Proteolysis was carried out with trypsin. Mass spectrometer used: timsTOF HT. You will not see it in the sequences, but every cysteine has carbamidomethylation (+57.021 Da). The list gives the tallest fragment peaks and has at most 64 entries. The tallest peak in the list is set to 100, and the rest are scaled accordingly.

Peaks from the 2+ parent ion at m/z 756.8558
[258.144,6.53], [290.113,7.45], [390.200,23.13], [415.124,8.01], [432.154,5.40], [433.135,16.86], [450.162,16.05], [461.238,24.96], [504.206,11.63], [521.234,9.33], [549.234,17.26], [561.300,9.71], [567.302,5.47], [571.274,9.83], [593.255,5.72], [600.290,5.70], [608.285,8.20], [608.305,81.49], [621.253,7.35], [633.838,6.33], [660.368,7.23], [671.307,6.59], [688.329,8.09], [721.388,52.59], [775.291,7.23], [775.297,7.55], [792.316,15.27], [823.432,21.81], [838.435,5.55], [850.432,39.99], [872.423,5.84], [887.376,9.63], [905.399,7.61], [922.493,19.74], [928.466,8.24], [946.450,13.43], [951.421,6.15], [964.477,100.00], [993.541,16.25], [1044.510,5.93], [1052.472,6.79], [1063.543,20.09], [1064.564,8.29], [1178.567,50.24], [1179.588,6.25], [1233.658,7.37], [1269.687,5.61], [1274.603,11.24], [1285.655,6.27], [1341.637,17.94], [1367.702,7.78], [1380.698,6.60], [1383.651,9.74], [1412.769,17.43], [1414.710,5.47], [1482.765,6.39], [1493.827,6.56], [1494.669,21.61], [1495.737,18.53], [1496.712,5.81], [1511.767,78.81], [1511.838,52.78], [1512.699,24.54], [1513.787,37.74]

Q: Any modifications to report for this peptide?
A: None.

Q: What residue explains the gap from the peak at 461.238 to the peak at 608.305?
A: The gap comes to 147.067. The residue that fits is phenylalanine (F), residue mass 147.068.

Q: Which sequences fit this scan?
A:
* GNYDVNEIFADQK: 0.99

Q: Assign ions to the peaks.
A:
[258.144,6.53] [y2-NH3], [290.113,7.45] [?], [390.200,23.13] [y3], [415.124,8.01] [?], [432.154,5.40] [b4-H2O], [433.135,16.86] [b4-NH3], [450.162,16.05] [b4], [461.238,24.96] [y4], [504.206,11.63] [?], [521.234,9.33] [a5], [549.234,17.26] [b5], [561.300,9.71] [?], [567.302,5.47] [?], [571.274,9.83] [?], [593.255,5.72] [?], [600.290,5.70] [?], [608.285,8.20] [?], [608.305,81.49] [y5], [621.253,7.35] [?], [633.838,6.33] [?], [660.368,7.23] [?], [671.307,6.59] [?], [688.329,8.09] [?], [721.388,52.59] [y6], [775.291,7.23] [b7-NH3], [775.297,7.55] [?], [792.316,15.27] [b7], [823.432,21.81] [?], [838.435,5.55] [?], [850.432,39.99] [y7], [872.423,5.84] [?], [887.376,9.63] [?], [905.399,7.61] [b8], [922.493,19.74] [?], [928.466,8.24] [?], [946.450,13.43] [?], [951.421,6.15] [?], [964.477,100.00] [y8], [993.541,16.25] [?], [1044.510,5.93] [?], [1052.472,6.79] [b9], [1063.543,20.09] [y9], [1064.564,8.29] [?], [1178.567,50.24] [y10], [1179.588,6.25] [?], [1233.658,7.37] [?], [1269.687,5.61] [?], [1274.603,11.24] [?], [1285.655,6.27] [?], [1341.637,17.94] [y11], [1367.702,7.78] [?], [1380.698,6.60] [?], [1383.651,9.74] [?], [1412.769,17.43] [?], [1414.710,5.47] [?], [1482.765,6.39] [?], [1493.827,6.56] [?], [1494.669,21.61] [?], [1495.737,18.53] [?], [1496.712,5.81] [?], [1511.767,78.81] [?], [1511.838,52.78] [?], [1512.699,24.54] [prec], [1513.787,37.74] [?]

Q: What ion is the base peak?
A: Ion: y8. m/z: 964.477. Corresponds to the last 8 residues (NEIFADQK), charge 1+.

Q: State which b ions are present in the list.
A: b4, b5, b7, b8 and b9.

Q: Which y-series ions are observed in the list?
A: y3, y4, y5, y6, y7, y8, y9, y10 and y11.

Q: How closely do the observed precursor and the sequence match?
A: Error +5.2 ppm vs. calculated m/z 756.8519.